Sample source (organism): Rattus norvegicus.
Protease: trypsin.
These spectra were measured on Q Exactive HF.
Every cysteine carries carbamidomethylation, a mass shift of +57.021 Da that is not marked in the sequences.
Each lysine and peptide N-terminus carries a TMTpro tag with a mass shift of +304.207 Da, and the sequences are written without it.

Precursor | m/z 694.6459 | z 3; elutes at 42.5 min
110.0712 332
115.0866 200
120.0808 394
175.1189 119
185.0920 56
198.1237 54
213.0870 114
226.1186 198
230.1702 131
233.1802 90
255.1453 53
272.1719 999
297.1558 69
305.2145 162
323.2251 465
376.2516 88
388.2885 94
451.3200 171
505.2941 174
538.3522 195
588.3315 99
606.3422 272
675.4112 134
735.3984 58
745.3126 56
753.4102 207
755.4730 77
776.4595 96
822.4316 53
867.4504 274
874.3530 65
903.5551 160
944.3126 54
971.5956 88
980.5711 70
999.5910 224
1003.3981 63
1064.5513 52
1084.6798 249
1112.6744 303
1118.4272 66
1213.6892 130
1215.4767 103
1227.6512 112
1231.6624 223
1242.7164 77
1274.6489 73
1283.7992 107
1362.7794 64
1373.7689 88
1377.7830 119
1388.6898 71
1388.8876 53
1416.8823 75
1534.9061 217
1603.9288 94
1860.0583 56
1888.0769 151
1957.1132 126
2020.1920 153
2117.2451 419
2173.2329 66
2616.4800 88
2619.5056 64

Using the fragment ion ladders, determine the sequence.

Taking the precursor at m/z 694.6459 with its charge of 3+, we get a neutral mass of 2080.916 Da.

y series | from C-terminus | start H2O + H+ (19.018):
y1 175.1189: +156.1011 = R
y2 272.1719: +97.0530 = P
y 745.3126: +473.1407 = an unassigned stretch
y 874.3530: +129.0404 = E
y 1003.3981: +129.0451 = E
y 1118.4272: +115.0291 = D
y 1215.4767: +97.0495 = P
From the last y ion to the whole peptide (MH+): 866.45 = an unassigned stretch

Start at 1.007 (a proton) and follow the b series from the N-terminus:
b1 376.2516: +375.2443 = A with the terminal +304.21
b2 505.2941: +129.0425 = E
b3 606.3422: +101.0481 = T
b4 753.4102: +147.0680 = F
b5 867.4504: +114.0402 = N

These steps get as far as AETFNPDEE[gap 473.1407]PR, leaving the gaps open.

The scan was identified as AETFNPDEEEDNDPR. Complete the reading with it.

Gap 473.1407 -> EDND (473.139)
The peptide's calculated mass is 2080.915 Da.

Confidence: 99%
Fragment matches:
175.1189 → y1
272.1719 → y2
745.3126 → y6
874.3530 → y7
1003.3981 → y8
1118.4272 → y9
1215.4767 → y10
376.2516 → b1
505.2941 → b2
606.3422 → b3
753.4102 → b4
867.4504 → b5
255.1453 → y2-NH3
588.3315 → b3-H2O
735.3984 → b4-H2O
120.0808 → immonium F
305.2145 → cleaved tag